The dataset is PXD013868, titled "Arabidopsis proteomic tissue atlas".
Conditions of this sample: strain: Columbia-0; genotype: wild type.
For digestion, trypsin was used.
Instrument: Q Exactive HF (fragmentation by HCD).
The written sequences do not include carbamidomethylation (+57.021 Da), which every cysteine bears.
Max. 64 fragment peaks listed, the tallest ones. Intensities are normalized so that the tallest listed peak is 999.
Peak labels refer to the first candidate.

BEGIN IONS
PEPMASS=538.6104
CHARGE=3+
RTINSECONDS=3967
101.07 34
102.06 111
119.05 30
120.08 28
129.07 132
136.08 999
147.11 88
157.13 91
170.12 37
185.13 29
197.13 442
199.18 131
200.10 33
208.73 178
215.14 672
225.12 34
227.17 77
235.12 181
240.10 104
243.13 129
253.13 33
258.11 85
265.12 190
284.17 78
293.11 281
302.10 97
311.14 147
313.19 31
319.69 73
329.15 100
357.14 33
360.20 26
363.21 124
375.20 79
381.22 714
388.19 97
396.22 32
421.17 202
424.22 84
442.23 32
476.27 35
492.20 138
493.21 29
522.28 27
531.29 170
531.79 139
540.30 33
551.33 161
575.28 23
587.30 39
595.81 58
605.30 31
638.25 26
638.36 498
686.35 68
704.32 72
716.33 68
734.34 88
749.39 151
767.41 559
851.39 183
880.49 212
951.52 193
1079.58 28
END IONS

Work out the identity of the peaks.
m/z 101.07: immonium Q
m/z 102.06: a1
m/z 136.08: immonium Y
m/z 147.11: y1
m/z 157.13: internal AI-CO
m/z 185.13: internal AI
m/z 200.10: internal QA
m/z 215.14: a2
m/z 225.12: b2-H2O
m/z 235.12: internal PH
m/z 240.10: internal EQ-H2O
m/z 243.13: b2
m/z 258.11: internal EQ
m/z 265.12: internal YE-CO
m/z 284.17: y2
m/z 293.11: internal YE
m/z 311.14: internal EQA-H2O
m/z 313.19: internal QAI
m/z 319.69: y6++
m/z 329.15: internal EQA
m/z 363.21: y3-H2O
m/z 375.20: y7-H2O++
m/z 381.22: y3
m/z 388.19: b3-H2O
m/z 421.17: internal YEQ
m/z 442.23: internal EQAI
m/z 476.27: y9++
m/z 531.29: y10-H2O++
m/z 531.79: y10-NH3++
m/z 540.30: y10++
m/z 551.33: y5
m/z 595.81: y11-H2O++
m/z 638.36: y6
m/z 686.35: y12++
m/z 716.33: b6-H2O
m/z 734.34: b6
m/z 749.39: y7-H2O
m/z 767.41: y7
m/z 880.49: y8
m/z 951.52: y9
m/z 1079.58: y10

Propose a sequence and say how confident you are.
1. EIYEQAIESGLPHK (99%)

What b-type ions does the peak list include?
b2 and b6.

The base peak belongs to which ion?
m/z: 136.08 | Ion: immonium Y | Description: the immonium ion of tyrosine

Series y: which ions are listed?
y1, y2, y3, y5, y6, y7, y8, y9, y10 and y12.

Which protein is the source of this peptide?
Uncharacterized protein (At5g28740, A0A178ULT4), residues 681 to 694 (other genes whose proteins hold it: 3).